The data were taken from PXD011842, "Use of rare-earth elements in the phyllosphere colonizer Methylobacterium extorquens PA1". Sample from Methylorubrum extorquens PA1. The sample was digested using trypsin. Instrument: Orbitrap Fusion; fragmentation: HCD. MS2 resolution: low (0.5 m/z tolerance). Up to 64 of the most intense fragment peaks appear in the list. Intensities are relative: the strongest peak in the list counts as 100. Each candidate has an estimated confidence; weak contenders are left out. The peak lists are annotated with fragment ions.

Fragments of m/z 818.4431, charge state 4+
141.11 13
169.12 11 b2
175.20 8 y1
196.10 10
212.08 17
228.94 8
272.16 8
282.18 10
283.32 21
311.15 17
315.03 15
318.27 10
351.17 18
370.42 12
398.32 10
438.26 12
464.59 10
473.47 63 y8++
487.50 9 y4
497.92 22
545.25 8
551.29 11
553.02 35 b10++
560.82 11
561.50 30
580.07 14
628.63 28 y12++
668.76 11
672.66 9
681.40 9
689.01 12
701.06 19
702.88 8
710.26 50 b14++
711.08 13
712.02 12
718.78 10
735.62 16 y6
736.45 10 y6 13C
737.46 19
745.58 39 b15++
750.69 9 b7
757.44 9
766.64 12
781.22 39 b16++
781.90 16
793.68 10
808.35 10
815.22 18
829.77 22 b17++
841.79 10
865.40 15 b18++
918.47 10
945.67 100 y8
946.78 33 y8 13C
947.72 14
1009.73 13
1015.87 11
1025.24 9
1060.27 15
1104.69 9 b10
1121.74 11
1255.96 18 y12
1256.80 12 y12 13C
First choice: PATTLHELIQAGADAAPALSSPGGVPLTFQALR (0.99)
PTMs: none; Matched intensity: 48%